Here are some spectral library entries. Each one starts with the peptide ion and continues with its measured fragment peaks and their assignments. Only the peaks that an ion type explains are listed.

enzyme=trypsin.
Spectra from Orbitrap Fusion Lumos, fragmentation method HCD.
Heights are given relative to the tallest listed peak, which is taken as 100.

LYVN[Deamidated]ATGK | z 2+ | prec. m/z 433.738
129.103 [49] = y1-H2O
130.086 [33] = y1-NH3
136.077 [100] = Imm-Y
147.114 [45] = y1
204.135 [10] = y2
249.162 [69] = a2
277.158 [13] = b2
305.183 [25] = y3
376.222 [24] = b3
491.249 [57] = b4
590.318 [36] = y6
753.372 [13] = y7
Estimated confidence: secure

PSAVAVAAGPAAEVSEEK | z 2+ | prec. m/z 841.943
129.103 [41] = y1-H2O
147.114 [37] = y1
185.092 [27] = b2
238.121 [59] = b3-H2O
242.151 [28] = int. AVA
256.131 [100] = b3
258.144 [19] = y2-H2O
299.173 [32] = int. VAAG
327.204 [47] = a4
355.202 [49] = b4
408.229 [31] = b5-H2O
426.237 [80] = b5
492.231 [28] = y4
525.302 [20] = b6
591.302 [26] = y5
959.475 [26] = y9
1016.501 [57] = y10
1087.535 [30] = y11
1158.566 [40] = y12
Estimated confidence: secure